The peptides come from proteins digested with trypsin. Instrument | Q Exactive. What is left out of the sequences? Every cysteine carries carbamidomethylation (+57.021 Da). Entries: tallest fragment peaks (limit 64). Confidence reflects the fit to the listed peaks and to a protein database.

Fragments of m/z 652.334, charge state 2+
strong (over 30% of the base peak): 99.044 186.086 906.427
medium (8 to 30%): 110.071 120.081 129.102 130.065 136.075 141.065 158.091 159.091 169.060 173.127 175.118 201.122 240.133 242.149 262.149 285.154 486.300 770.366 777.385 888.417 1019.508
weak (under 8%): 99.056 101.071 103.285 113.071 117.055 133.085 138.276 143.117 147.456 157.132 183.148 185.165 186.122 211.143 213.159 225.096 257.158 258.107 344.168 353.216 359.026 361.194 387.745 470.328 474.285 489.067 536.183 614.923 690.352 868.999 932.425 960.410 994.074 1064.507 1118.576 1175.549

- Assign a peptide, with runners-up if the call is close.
  ANVLESSELWR
Est. probability: 99%
Other contenders: none found

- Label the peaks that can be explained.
    175.118 y1
  361.194 y2
  474.285 y3
  690.352 y5
  777.385 y6
  906.427 y7
  1019.508 y8
  1118.576 y9
  186.086 b2
  285.154 b3
  344.168 y2-NH3
  888.417 y7-H2O
  169.060 b2-NH3
  158.091 a2
  257.158 a3
  185.165 internal VL-CO
  213.159 internal VL
  159.091 imm W

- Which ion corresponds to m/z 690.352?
  m/z 690.352 corresponds to y5, i.e. the last 5 residues (SELWR), charge 1+.

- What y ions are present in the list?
  y1, y2, y3, y5, y6, y7, y8 and y9.